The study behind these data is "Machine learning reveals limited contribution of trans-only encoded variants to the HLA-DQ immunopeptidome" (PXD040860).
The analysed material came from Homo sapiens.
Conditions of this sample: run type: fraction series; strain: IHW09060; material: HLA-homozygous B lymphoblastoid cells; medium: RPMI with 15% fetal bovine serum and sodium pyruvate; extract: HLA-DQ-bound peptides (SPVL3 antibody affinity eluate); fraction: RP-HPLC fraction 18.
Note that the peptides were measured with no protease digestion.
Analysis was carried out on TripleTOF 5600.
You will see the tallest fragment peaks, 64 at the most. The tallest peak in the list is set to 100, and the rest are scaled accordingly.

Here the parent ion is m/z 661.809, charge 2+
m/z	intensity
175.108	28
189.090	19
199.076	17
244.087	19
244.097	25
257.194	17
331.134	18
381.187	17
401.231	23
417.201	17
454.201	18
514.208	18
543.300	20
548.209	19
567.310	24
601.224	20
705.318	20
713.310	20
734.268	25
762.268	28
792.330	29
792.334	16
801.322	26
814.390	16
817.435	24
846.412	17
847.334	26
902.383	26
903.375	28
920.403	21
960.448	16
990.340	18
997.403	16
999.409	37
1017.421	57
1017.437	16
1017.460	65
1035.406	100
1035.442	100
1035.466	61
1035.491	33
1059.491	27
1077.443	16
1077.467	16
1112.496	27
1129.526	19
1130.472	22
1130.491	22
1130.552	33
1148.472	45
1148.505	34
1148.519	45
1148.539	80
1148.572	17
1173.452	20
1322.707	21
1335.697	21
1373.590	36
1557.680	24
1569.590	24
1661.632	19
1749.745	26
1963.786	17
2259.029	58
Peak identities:
175.108: y2 +VG
189.090: b2 +TS
417.201: b4 +LD
705.318: b7 +SNS
792.334: b8 +S
920.403: b9 +Q
1035.406: b10 +D
1148.505: b11 +L
601.224: b6-NH3
902.383: b9-H2O
903.375: b9-NH3
1017.421: b10-H2O
1130.491: b11-H2O
Candidate peptides:
* TSLDSNSSQDLVG	very strong
Modifications: none | Molecular formula: C52H87N15O25 | Monoisotopic mass: 1321.5998 Da | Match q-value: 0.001 | From protein: Tumor necrosis factor receptor superfamily member 19 (TNFRSF19, Q9NS68) | Residues whose order the peaks leave open: T1-S2, L3-D4, S5-S7, V12-G13